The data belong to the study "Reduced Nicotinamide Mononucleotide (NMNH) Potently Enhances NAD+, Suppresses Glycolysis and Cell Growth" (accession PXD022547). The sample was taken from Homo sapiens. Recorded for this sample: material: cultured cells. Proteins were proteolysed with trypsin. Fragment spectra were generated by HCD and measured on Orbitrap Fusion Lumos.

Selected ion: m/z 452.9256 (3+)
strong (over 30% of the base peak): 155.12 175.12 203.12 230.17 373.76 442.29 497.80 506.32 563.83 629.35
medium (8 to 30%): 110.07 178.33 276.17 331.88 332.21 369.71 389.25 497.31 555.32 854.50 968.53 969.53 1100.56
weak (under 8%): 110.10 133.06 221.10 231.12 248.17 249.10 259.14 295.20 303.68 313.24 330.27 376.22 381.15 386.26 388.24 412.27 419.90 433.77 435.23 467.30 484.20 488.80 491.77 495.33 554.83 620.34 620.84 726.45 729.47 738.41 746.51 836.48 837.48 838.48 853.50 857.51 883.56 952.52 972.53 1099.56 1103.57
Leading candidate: VMDQHK[TMT6plex]LTR
Confidence: very strong, 99%
Modified residues: a TMT 6/10/11-plex tag on K6
Formula: C55[13C]4H102N17[15N]O16S
Calculated monoisotopic mass: 1355.7546 Da
Precursor mass error: +0.2 ppm
Cleavages seen: 8 of 8
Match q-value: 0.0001
Source protein: Ezrin (EZR, P15311)
Species: Homo sapiens
Observed mass: 1355.755 Da
Peak identities: imm(H) = 110.07, y1 = 175.12, a2 = 203.12, intact tag = 230.17, b2 = 231.12, y2-NH3 = 259.14, y2 = 276.17, y4 2+ = 373.76, y7 3+ = 376.22, DQH internal = 381.15, y3 = 389.25, y8 3+ = 419.90, y5-NH3 2+ = 433.77, y5 2+ = 442.29, HK[TMT6plex] internal = 495.33, y6-H2O 2+ = 497.31, y6-NH3 2+ = 497.80, y6 2+ = 506.32, y7-H2O 2+ = 554.83, y7-NH3 2+ = 555.32, y7 2+ = 563.83, y8-H2O 2+ = 620.34, y8-NH3 2+ = 620.84, y8 2+ = 629.35, DQHK[TMT6plex] internal = 738.41, y4 = 746.51, b6 = 968.53